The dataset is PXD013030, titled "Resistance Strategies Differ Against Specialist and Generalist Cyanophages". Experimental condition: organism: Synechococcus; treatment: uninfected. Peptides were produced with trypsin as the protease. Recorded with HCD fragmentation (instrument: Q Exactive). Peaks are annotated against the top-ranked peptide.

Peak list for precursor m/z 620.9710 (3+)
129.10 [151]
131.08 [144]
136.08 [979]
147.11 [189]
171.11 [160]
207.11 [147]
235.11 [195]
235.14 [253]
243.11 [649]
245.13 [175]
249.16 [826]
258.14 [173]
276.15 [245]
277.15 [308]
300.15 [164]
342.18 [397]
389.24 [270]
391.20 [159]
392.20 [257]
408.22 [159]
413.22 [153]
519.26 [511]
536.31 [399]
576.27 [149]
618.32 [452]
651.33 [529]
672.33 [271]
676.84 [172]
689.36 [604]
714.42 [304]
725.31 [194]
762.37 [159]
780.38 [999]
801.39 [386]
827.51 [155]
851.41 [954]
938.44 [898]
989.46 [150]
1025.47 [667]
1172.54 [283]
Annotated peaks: 147.11 is y(1); 276.15 is y(2); 389.24 is y(3); 536.31 is y(4); 651.33 is y(5); 780.38 is y(6); 851.41 is y(7); 938.44 is y(8); 1025.47 is y(9); 1172.54 is y(10); 277.15 is b(2); 391.20 is b(3); 519.26 is b(4); 618.32 is b(5); 689.36 is b(6); 129.10 is y(1)-H2O; 258.14 is y(2)-H2O; 762.37 is y(6)-H2O; 672.33 is b(6)-NH3; 249.16 is a(2); 171.11 is internal-VA; 207.11 is internal-FS-CO; 235.11 is internal-FS; 243.11 is internal-NQ; 342.18 is internal-NQV; 413.22 is internal-NQVA; 136.08 is immonium Y
Call: YINQVAFSSAEDFLEK 99%
Chemical formula: C85H125N19O28
Monoisotopic mass: 1859.8941 Da
Explained intensity: 82%
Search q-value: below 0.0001
Measured neutral mass: 1859.891 Da